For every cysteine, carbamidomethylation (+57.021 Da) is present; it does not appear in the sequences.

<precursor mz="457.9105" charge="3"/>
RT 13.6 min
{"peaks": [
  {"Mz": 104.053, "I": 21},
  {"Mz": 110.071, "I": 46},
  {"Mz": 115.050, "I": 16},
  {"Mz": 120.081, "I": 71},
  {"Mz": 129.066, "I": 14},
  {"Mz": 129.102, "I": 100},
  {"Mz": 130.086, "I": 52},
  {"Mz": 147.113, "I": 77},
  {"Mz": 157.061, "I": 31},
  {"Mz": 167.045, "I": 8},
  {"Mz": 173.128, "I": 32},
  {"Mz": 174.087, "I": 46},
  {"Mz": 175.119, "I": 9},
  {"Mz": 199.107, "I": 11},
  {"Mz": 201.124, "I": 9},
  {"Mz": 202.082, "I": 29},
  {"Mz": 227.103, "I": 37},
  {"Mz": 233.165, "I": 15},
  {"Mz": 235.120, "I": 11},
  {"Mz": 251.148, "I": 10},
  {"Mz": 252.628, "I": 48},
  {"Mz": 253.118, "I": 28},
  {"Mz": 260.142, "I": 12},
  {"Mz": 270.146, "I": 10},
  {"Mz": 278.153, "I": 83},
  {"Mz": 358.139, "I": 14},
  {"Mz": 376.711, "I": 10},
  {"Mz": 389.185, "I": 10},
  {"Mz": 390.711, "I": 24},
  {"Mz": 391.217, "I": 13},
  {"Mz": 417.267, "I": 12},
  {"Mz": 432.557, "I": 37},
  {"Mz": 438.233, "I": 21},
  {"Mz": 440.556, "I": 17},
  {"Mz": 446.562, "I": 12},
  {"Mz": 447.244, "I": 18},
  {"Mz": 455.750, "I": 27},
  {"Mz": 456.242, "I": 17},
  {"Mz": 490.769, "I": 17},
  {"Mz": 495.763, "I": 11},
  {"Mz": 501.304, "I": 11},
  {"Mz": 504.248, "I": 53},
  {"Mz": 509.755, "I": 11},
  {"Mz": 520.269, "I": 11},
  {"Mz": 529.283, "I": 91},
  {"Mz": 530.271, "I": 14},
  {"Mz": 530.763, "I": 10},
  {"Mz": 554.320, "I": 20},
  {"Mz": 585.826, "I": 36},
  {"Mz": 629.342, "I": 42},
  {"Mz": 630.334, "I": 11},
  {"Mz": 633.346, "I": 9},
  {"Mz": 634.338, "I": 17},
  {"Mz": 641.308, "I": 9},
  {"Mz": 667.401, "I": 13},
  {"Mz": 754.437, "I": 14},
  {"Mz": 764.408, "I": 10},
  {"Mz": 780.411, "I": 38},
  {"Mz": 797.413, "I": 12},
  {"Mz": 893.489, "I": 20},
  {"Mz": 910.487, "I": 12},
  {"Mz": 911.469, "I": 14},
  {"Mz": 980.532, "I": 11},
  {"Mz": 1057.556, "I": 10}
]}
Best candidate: NSLFIRHPEMK (high)
Modifications: none; Molecular formula: C61H98N18O16S; Calculated monoisotopic mass: 1370.7129 Da; Precursor error: -2.3 ppm; Share of listed intensity explained: 64%; Cleavages seen: 9 of 10; Measured neutral mass: 1370.710 Da; Order not fixed by the main ion series: P8-E9
Peaks accounted for:
ion	m/z
y1-H2O	129.102
y8++	529.283
y2	278.153
y1	147.113
imm F	120.081
y4	504.248
y1-NH3	130.086
y4++	252.628
a2	174.087
imm H	110.071
y10++	629.342
int PE	227.103
y9++	585.826
int SL-CO	173.128
b2	202.082
y7++	455.750
imm M	104.053
int FIRH	554.320
int RHP	391.217
y7	910.487
y6	797.413
y2-H2O	260.142
int PE-CO	199.107
int HP	235.120
y3-H2O	389.185
y8	1057.556
int SL	201.124
y5	641.308

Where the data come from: The digesting enzyme was trypsin. Which instrument? Orbitrap Exploris 480.